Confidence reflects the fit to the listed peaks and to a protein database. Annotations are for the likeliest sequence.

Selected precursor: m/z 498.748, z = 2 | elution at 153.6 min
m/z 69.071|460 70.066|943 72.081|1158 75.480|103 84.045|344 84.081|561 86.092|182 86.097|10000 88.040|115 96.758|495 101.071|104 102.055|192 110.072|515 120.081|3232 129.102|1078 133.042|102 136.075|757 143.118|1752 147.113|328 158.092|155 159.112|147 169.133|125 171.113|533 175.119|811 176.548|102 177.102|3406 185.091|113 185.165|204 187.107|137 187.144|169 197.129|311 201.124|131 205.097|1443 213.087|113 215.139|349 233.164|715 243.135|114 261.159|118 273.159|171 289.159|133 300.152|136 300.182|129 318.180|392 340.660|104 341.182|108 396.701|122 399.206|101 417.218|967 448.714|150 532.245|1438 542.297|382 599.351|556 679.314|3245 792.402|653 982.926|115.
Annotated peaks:
* 175.119 = y1 +R
* 289.159 = y2 +N
* 417.218 = y3 +Q
* 532.245 = y4 +D
* 679.314 = y5 +F
* 792.402 = y6 +I
* 396.701 = y6^2
* 205.097 = b2 +GF
* 318.180 = b3 +I
* 158.092 = y1-NH3
* 399.206 = y3-H2O
* 177.102 = a2
* 233.164 = internal-FI-CO
* 261.159 = internal-FI
* 84.045 = Q-NH3 immonium
* 86.097 = L/I immonium
* 88.040 = D immonium
* 101.071 = Q immonium
* 120.081 = F immonium
Putative IDs:
1) GFIFDQNR - 99%
Intensity explained: 68%
Bonds covered: 6 of 7
Observed mass: 995.481 Da
Residues whose order the peaks leave open: G1-F2

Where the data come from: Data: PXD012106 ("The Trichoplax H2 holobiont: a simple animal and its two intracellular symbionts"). This one is from Trichoplax sp. H2. Digested with trypsin. The measurements used Q Exactive as the mass spectrometer and HCD for fragmentation.